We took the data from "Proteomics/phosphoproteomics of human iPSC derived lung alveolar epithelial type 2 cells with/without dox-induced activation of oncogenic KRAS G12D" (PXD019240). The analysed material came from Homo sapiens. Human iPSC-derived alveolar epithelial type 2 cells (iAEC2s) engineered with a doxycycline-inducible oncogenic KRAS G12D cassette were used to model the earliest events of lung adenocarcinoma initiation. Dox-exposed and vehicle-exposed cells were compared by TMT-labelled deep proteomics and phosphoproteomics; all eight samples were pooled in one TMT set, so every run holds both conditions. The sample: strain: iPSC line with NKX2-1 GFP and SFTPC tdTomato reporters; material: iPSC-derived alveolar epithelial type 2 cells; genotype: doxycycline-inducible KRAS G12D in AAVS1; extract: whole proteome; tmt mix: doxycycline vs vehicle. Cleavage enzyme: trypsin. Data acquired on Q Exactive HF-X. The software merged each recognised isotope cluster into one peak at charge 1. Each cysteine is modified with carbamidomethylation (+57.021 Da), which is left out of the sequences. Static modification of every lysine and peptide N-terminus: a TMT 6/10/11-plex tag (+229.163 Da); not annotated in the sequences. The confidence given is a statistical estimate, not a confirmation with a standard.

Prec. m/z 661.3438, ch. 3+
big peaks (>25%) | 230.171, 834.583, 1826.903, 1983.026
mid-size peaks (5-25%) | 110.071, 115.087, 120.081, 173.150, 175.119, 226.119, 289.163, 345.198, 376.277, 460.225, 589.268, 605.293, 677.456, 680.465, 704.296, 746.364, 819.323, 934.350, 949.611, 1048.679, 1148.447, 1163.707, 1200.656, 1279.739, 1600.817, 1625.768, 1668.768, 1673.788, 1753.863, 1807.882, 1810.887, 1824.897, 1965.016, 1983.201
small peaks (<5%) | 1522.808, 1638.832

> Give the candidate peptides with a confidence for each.
- DDEDDDVDTKK (prob. 99%)

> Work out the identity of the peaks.
whole tag at 230.171 | b1 at 345.198 | y1 at 376.277 | b2 at 460.225 | b3 at 589.268 | b4 at 704.296 | b5 at 819.323 | y3 at 834.583 | b6 at 934.350 | y4 at 949.611 | y5 at 1048.679 | b8 at 1148.447 | y6 at 1163.707 | y9 at 1522.808

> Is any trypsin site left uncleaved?
Count: 1. Location: after K10.

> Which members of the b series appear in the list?
b1, b2, b3, b4, b5, b6 and b8.

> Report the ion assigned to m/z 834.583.
Assignment for m/z 834.583: y3, i.e. the last 3 residues (TKK), charge 1+.